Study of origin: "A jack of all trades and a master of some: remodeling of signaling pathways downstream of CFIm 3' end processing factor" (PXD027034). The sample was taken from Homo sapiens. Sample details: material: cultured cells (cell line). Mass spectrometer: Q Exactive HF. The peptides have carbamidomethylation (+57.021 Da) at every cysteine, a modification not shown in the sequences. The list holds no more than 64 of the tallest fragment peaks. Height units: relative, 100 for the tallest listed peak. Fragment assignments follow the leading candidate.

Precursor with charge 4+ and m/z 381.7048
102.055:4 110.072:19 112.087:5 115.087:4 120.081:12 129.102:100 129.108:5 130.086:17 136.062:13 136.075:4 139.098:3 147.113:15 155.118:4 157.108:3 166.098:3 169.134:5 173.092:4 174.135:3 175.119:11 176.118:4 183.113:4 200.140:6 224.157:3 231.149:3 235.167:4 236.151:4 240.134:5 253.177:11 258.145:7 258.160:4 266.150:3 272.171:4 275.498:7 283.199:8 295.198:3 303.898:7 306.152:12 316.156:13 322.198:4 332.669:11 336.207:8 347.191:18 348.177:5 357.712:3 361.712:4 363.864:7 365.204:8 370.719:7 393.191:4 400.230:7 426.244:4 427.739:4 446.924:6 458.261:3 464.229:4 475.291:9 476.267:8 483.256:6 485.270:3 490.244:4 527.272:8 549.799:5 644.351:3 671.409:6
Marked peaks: 147.113: y1 | 347.191: y3 | 671.409: y6 | 336.207: y6++ | 200.140: b2 | 129.102: y1-H2O | 130.086: y1-NH3 | 258.145: y2-H2O | 370.719: y7-H3PO4++ | 427.739: y8-H3PO4++ | 549.799: y10-H3PO4++ | 183.113: b2-NH3 | 476.267: b9-H3PO4++ | 102.055: immonium E | 120.081: immonium F
Candidates, best first: {"AKKFPNS(+79.97)PVKAEK": 0.99}
Mods: phosphorylation on S7 | Calculated monoisotopic mass: 1522.7909 Da | Measured neutral mass: 1522.790 Da